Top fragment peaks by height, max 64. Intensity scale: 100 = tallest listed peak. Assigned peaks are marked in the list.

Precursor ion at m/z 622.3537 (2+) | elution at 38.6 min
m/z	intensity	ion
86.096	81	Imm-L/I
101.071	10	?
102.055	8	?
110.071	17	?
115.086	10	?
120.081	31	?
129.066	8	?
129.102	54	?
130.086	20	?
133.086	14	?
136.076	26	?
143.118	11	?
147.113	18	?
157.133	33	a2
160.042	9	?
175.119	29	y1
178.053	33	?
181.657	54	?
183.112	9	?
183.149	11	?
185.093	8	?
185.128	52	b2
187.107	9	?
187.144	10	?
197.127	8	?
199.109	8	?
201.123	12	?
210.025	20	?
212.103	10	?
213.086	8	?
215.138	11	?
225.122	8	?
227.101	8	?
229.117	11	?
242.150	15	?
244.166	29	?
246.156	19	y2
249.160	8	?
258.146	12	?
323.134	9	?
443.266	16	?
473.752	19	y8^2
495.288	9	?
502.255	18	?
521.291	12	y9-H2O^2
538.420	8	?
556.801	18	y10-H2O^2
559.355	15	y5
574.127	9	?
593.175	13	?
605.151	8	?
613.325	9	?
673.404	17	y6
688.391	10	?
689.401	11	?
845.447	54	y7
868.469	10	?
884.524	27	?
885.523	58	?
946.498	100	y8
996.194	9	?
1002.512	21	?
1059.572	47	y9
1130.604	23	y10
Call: IALTD(cam)NSLIAR
Conf.: very likely
Modified residues: carbamidomethylation on D5
Elemental formula: C53H94N16O18
Monoisotopic mass: 1242.6932 Da
Explained intensity: 40%
Cleavages seen: 8 of 10
Protein: Large ribosomal subunit protein uL30 (Rpl7, P14148)
Location: 189-199
Measured neutral mass: 1242.693 Da

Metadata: Sample: Mus musculus. Experimental condition: material: keratinocytes; genotype: Cre-inducible TurboID-MAP3K1 transgenic. Peptides were produced with trypsin as the protease. The fragmentation method was HCD, and the measurements were made on Orbitrap Eclipse.